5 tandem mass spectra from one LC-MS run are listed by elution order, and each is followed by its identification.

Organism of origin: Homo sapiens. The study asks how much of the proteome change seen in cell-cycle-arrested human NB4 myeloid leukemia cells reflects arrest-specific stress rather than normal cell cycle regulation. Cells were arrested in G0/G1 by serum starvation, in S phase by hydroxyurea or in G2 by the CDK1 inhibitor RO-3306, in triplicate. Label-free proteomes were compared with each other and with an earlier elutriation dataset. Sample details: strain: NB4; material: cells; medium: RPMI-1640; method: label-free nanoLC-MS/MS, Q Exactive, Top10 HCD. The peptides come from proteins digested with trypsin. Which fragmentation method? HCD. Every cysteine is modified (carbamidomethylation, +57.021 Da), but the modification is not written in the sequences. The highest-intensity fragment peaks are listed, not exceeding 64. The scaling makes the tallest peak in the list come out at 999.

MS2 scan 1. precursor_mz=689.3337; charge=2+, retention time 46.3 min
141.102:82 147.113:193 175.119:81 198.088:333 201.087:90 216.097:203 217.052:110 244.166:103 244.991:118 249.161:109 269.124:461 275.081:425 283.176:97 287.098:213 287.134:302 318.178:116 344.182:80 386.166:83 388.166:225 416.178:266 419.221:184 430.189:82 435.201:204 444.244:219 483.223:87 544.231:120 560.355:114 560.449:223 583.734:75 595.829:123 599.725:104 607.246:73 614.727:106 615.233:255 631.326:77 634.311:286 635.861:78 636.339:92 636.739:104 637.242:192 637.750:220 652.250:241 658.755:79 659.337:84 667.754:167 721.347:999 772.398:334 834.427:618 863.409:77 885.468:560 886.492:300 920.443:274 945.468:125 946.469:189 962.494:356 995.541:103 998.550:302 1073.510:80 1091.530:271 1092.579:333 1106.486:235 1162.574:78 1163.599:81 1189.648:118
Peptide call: [+43.0058]-ATAEQISSQTGNK
ID confidence: near certain
PTMs: carbamylation on the N-terminus | Precursor neutral mass: 1376.653 Da | Residues whose order the peaks leave open: A1-T2, S8-Q9, G11-N12
Fragment annotation:
mz,ion
147.113,y1
198.088,b2-H2O
216.097,b2
269.124,b3-H2O
287.134,b3
318.178,y3
416.178,b4
419.221,y4
430.189,int. TAEQ
544.231,b5
634.311,y6
721.347,y7
834.427,y8
945.468,y9-NH3
962.494,y9
1073.510,y10-H2O
1091.530,y10
1162.574,y11

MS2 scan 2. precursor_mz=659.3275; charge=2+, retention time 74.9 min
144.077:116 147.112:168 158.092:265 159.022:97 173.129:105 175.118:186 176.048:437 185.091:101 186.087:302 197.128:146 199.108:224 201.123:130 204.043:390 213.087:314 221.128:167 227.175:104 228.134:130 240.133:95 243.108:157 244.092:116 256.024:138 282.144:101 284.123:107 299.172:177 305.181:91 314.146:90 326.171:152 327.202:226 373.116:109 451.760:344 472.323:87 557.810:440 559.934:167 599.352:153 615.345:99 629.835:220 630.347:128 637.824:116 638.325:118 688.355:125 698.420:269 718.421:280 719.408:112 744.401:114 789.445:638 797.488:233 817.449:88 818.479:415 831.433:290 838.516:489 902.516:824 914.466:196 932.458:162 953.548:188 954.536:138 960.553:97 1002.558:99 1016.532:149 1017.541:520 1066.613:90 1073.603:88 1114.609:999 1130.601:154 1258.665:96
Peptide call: [+43.0058]-CPDIATQLAGTK
ID confidence: near certain
PTMs: carbamylation on the N-terminus | Precursor neutral mass: 1316.640 Da | Residues whose order the peaks leave open: P2-I4, A5-A9, G10-T11
Fragment annotation:
mz,ion
147.112,y1
176.048,a1
204.043,b1
305.181,y3
326.171,int. PDI
557.810,y11++
599.352,y6-H2O
789.445,y8
1114.609,y11

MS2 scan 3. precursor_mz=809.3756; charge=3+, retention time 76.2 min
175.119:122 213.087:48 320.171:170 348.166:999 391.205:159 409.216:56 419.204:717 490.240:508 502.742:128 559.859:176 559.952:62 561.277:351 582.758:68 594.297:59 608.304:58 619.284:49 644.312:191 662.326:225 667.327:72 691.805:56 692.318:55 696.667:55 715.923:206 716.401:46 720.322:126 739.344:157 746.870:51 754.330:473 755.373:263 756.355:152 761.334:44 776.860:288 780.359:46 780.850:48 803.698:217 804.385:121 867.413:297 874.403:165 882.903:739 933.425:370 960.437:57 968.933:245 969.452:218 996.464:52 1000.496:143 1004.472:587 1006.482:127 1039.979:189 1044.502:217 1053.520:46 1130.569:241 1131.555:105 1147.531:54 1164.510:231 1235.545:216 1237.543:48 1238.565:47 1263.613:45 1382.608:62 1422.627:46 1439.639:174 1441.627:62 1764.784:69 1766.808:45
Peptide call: [-17.0265]-QVHAAATPDLGFACHLCGQSFR
ID confidence: near certain
PTMs: cyclisation to pyroglutamate on the N-terminus | Precursor neutral mass: 2425.105 Da | Residues whose order the peaks leave open: Q1-V2, P8-D9, G18-Q19, S20-F21
Fragment annotation:
mz,ion
175.119,y1
213.087,int. PD
320.171,a3
348.166,b3
391.205,y3-H2O
409.216,y3
419.204,b4
490.240,b5
502.742,y8++
561.277,b6
582.758,y9++
594.297,y5
644.312,b7-H2O
662.326,b7
691.805,y11++
720.322,y12++
739.344,y20+++
754.330,y6
776.860,y13++
780.359,b15++
803.698,prec-NH3+++
867.413,y7
874.403,b9
882.903,y15++
933.425,y16++
960.437,y17-NH3++
968.933,y17++
1004.472,y8
1039.979,y19++
1044.502,b11
1164.510,y9
1235.545,y10
1382.608,y11
1422.627,b14
1439.639,y12
1764.784,y15

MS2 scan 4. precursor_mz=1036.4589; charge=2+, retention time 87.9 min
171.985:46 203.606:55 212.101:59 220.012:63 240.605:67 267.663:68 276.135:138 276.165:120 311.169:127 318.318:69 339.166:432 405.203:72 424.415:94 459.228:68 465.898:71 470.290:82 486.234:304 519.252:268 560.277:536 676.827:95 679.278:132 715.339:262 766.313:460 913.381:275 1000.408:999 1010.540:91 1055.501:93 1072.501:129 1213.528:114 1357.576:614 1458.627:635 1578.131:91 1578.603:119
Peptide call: [-17.0265]-QNLFQTGSNVSFSCGGETR
ID confidence: near certain
PTMs: cyclisation to pyroglutamate on the N-terminus | Precursor neutral mass: 2070.903 Da | Residues whose order the peaks leave open: Q1-L3, G7-S8, N9-V10, T18-R19
Fragment annotation:
mz,ion
276.135,int. FQ
276.165,y2
311.169,a3
339.166,b3
405.203,y3
486.234,b4
519.252,y5
679.278,y6
715.339,b6
766.313,y7
913.381,y8
1000.408,y9
1072.501,b10
1213.528,y11
1357.576,y13
1458.627,y14

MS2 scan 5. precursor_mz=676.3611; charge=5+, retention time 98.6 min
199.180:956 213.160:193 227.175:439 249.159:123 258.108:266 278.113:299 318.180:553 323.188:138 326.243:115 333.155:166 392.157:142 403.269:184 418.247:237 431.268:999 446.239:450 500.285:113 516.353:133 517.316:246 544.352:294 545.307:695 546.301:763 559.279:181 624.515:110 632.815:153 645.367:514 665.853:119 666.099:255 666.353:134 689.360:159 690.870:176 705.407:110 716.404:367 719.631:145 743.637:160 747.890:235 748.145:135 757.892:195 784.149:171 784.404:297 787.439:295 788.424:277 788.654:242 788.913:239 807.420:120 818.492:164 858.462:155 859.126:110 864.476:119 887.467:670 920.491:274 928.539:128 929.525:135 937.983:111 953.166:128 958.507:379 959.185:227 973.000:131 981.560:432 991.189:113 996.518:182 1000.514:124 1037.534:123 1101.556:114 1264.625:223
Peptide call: LLYNNVSNFGRLASTLVHLGEYQAAVDGARK selected as M+1
ID confidence: very likely
PTMs: none | Precursor neutral mass: 3376.769 Da (M+1 peak) | Residues whose order the peaks leave open: N8-L16, G20-Q23, G28-K31
Fragment annotation:
mz,ion
199.180,a2
213.160,int. LV
227.175,b2
278.113,int. YN
323.188,y6++
392.157,int. YNN
431.268,y4
546.301,y5
632.815,y12++
645.367,y6
689.360,y13++
716.404,y7
757.892,y14++
787.439,y8
807.420,y15++
858.462,y24+++
887.467,y25+++
920.491,y26+++
958.507,y27+++
996.518,y28+++
1264.625,y12